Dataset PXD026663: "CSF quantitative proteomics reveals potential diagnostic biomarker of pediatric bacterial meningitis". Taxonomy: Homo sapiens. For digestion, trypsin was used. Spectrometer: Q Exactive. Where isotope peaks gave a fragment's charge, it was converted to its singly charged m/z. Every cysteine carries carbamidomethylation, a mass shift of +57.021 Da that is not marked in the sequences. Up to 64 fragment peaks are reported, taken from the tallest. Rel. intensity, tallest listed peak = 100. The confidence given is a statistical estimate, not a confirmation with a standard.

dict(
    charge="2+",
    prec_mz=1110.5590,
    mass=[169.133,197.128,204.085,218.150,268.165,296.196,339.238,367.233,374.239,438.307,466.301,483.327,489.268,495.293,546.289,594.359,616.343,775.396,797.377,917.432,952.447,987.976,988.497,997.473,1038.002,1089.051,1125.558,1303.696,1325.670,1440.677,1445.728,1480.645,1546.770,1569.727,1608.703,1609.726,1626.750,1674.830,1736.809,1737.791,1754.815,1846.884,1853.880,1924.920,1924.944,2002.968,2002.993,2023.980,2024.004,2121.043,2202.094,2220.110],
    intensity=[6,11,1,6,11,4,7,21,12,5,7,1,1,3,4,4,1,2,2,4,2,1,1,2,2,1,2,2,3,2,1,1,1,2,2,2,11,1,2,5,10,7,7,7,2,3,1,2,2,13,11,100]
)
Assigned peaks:
| m/z | ion |
|---|---|
| 218.150 | y2 +AK |
| 374.239 | y4 +GV |
| 489.268 | y5 +D |
| 546.289 | y6 +G |
| 775.396 | y8 +TQ |
| 1303.696 | y13 |
| 1569.727 | y15 +ED(na) |
| 1626.750 | y16 +G |
| 1754.815 | y17 +Q |
| 1853.880 | y18 +V |
| 1924.920 | y19 +A |
| 2023.980 | y20 +V |
| 2121.043 | y21 +P |
| 197.128 | b2 +VP |
| 296.196 | b3 +V |
| 367.233 | b4 +A |
| 466.301 | b5 +V |
| 594.359 | b6 +Q |
| 917.432 | b9 +GED(na) |
| 1445.728 | b14 |
| 1546.770 | b15 +T |
| 1674.830 | b16 +Q |
| 1846.884 | b18 +GD |
| 2002.968 | b20 +GV |
| 1609.726 | y16-NH3 |
| 1736.809 | y17-H2O |
| 1737.791 | y17-NH3 |
| 169.133 | a2 |
| 339.238 | a4 |
| 438.307 | a5 |
| 2220.110 | prec |
| 268.165 | int PVA |
| 495.293 | int PVAVQ |
Leading candidate: VPVAVQGEDTVQSLTQGDGVAK plus a sodium ion in place of a proton (+21.982 Da), site not determined
Confidence: 0.90
Lower-ranked matches: none
From protein: Complement C3 (C3, P01024)
Location: 387-408